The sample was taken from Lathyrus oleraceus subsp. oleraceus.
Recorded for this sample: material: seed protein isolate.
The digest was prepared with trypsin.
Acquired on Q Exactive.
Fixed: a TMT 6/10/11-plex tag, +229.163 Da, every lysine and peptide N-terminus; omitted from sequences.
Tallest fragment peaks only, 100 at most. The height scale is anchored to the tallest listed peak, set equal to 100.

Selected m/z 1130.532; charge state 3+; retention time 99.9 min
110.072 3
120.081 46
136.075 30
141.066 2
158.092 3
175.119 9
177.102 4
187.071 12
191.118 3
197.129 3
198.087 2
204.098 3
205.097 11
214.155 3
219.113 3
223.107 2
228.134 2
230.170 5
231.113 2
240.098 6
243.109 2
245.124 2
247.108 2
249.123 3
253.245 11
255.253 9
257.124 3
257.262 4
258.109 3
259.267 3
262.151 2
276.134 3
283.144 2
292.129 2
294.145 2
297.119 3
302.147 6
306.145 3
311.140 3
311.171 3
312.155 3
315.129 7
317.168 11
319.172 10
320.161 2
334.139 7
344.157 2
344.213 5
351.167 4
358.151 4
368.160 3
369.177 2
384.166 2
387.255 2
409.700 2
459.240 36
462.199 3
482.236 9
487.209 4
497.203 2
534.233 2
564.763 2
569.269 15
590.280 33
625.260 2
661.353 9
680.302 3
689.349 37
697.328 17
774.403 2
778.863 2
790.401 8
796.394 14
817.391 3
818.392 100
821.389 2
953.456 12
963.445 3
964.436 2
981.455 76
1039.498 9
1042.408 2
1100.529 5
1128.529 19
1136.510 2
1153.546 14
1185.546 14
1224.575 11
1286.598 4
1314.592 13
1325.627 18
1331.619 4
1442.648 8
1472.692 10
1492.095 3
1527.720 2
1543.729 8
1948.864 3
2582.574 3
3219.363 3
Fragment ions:
818.39,b5
981.46,b6
120.08,imm(F)
689.35,b4
459.24,b2
590.28,b3
136.08,imm(Y)
1128.53,b7
1325.63,y12
697.33,y6
569.27,y5
1185.55,b8
796.39,y7
1153.55,y10
1314.59,b9
953.46,a6
187.07,int GE
205.10,int FG
1224.58,y11
319.17,y3
1472.69,y13
661.35,a4
482.24,y4
1039.50,y9
175.12,y1
1543.73,y14
790.40,a5
1442.65,b10
334.14,int FGE
315.13,int GEQ
302.15,y3-17
240.10,int EQ-18
344.21,b1
230.17,whole tag
1100.53,a7
177.10,int FG-28
358.15,int NGW
1286.60,y23^2
158.09,y1-17
191.12,int FA-28
219.11,int FA
297.12,int GEQ-18
462.20,int FGEQ
258.11,int EQ
368.16,int YFG
311.14,int YF
680.30,y6-17
276.13,y5-18^2
963.45,b6-18
249.12,int FT
231.11,int FT-18
245.12,y2-17
344.16,int TANG
497.20,int EYFG
283.14,int YF-28
292.13,int SGF
228.13,int VQ
1136.51,y10-17
262.15,y2
964.44,b6-17
243.11,int ANG
320.16,int AFT
Call: NDMVEYFGEQLSGFAFTANGWVQSYGSR [near certain]
Modified residues: only the fixed ones | Molecular formula: C150[13C]4H218N37[15N]O47S | Calculated monoisotopic mass: 3388.5662 Da | Share of listed intensity explained: 86% | Bonds covered: 23 of 27 | Observed mass: 3388.574 Da | Order not shown by the fragments: L11-F14, G20-W21